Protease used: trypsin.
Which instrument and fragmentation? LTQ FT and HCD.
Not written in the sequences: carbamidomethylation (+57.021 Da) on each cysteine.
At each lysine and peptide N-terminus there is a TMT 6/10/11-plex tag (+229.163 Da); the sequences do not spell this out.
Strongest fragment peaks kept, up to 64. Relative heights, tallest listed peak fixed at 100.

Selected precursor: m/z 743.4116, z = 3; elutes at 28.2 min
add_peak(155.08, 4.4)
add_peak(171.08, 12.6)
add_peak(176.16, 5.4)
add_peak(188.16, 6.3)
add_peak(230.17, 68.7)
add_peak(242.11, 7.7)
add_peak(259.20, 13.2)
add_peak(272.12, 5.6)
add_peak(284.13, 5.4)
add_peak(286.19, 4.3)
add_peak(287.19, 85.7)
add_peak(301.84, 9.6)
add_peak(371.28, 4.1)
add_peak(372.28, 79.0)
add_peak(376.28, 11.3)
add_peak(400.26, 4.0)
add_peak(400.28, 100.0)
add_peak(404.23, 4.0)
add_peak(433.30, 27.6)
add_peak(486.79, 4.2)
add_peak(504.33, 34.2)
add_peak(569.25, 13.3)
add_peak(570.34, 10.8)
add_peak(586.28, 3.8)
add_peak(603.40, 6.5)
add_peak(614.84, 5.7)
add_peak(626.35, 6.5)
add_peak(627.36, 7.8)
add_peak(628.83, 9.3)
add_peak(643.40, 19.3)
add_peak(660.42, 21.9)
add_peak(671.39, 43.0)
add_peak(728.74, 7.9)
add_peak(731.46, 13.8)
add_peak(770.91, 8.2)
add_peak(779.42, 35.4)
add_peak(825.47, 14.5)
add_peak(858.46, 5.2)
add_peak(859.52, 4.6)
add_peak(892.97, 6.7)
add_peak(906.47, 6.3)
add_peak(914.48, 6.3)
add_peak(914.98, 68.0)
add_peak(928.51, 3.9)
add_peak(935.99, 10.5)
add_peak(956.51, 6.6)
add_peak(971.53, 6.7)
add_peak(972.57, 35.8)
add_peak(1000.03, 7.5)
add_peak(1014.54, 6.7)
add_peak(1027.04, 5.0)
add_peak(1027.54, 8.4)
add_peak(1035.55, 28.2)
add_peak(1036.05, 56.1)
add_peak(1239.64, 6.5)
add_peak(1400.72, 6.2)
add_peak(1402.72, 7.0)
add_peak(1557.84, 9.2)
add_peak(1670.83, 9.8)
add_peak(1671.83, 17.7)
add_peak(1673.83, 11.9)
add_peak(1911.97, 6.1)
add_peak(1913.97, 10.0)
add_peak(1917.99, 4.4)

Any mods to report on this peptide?
The answer is yes: oxidation on P3 and oxidation on P12.

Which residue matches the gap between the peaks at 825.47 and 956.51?
The gap equals 131.04 and corresponds to methionine (M), which has a residue mass of 131.04.

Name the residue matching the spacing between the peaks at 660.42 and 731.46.
The gap amounts to 71.04; the matching residue is alanine (A) at residue mass 71.04.

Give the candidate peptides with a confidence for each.
1. GLP[Oxidation]GTPGMSGRP[Oxidation]GAAGVAGK (0.90)

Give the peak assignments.
400.28 b2; 287.19 b1; 372.28 a2; 230.17 tag ion; 914.98 y18(2+); 671.39 b5; 972.57 y9; 779.42 y15(2+); 504.33 y3; 433.30 y2; 660.42 y5; 643.40 y5-NH3; 825.47 b7; 731.46 y6; 259.20 a1; 171.08 int. P[Oxidation]G; 376.28 y1; 570.34 b4; 628.83 b11(2+); 1557.84 y15; 770.91 y15-NH3(2+); 242.11 int. P[Oxidation]GA; 971.53 y19(2+); 956.51 b8; 603.40 y4; 1239.64 b11-NH3; 906.47 y18-NH3(2+); 272.12 int. P[Oxidation]GT; 858.46 y17(2+); 859.52 y8; 155.08 int. PG; 486.79 y9(2+); 928.51 a8; 586.28 int. PGMSGR